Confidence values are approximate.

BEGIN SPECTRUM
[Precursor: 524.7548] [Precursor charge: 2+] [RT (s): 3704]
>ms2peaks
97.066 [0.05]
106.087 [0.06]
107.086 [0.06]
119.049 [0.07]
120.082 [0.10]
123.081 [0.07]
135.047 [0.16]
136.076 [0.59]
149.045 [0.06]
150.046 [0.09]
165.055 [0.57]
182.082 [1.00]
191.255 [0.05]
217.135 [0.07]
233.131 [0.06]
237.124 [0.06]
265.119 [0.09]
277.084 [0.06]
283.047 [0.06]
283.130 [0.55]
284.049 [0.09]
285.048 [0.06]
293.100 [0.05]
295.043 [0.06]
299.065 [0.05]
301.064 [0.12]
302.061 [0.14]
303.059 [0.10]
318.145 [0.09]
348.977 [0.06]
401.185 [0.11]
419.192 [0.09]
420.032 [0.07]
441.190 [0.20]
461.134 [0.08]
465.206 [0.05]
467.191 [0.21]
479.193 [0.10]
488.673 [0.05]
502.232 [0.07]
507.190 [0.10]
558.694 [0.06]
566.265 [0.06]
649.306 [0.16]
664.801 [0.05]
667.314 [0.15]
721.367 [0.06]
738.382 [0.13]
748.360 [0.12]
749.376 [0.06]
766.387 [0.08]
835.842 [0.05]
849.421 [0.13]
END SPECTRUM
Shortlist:
1. FPYGTTVTY, 85%
2. FYVGAEVTY, 10%
More than one sequence is compatible with the scan.
Elemental formula: C51H69N9O15; Error: +3.6 ppm; Intensity explained: 50%; Bonds covered: 5 of 8; Protein's organism: Homo sapiens
Peak annotations for the leading candidate: 120.082 -> Imm-F | 136.076 -> Imm-Y | 182.082 -> y1 | 217.135 -> a2 | 265.119 -> y2-18 | 283.130 -> y2 | 318.145 -> int. PYG | 419.192 -> int. PYGT | 465.206 -> b4 | 566.265 -> b5 | 649.306 -> b6-18 | 667.314 -> b6 | 738.382 -> a7 | 748.360 -> b7-18 | 766.387 -> b7 | 849.421 -> b8-18

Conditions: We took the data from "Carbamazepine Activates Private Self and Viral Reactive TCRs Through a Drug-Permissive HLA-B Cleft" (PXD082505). The analysed material came from Homo sapiens. The sample: strain: 721.221 B-lymphoblastoid cell line (monoallelic HLA); material: cells; genotype: HLA-B*15:02; treatment: no drug; extract: HLA class I-bound peptides (W6/32 immunoprecipitation, acid elution). There was no protease digestion in this experiment. Fragment spectra were generated by HCD and measured on Orbitrap Fusion.